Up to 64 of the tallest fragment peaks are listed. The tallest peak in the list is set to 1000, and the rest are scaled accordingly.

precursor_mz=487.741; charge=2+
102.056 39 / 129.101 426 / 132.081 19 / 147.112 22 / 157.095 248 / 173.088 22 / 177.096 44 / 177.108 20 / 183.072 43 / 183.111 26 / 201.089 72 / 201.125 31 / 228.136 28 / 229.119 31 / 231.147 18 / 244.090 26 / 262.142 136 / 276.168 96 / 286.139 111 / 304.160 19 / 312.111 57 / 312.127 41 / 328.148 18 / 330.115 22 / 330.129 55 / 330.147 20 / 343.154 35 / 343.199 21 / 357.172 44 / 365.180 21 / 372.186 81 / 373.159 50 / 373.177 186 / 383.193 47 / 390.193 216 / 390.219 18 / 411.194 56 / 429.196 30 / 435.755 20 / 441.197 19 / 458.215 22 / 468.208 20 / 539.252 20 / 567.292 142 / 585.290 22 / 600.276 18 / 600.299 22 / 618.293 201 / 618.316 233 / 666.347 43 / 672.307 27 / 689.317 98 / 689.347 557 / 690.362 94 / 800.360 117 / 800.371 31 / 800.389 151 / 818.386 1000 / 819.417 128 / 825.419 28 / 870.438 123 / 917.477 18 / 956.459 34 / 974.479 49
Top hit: GVEAEVQDK
Confidence in the match: 99%
Modifications: none | Elemental formula: C40H67N11O17 | Calculated mass: 973.4716 Da | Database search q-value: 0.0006 | Protein match: Plasminogen-binding protein PgbB (pgbB, O25534) | Protein positions: 120-128 | Order not shown by the fragments: G1-V2, E5-V6
Matched peaks:
129.101 → a(2)
147.112 → y(1)
157.095 → b(2)
201.125 → int(VE-CO)
228.136 → int(VQ)
229.119 → int(VE)
244.090 → int(QD)
262.142 → y(2)
286.139 → b(3)
330.129 → int(EAE)
357.172 → b(4)
372.186 → y(3)-H2O
373.177 → y(3)-NH3
390.193 → y(3)
429.196 → int(VEAE)
468.208 → b(5)-H2O
585.290 → b(6)
600.299 → y(5)-H2O
618.316 → y(5)
672.307 → y(6)-NH3
689.347 → y(6)
800.371 → y(7)-H2O
818.386 → y(7)
974.479 → precursor

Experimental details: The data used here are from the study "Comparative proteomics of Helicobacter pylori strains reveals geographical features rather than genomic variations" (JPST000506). The digesting enzyme was trypsin.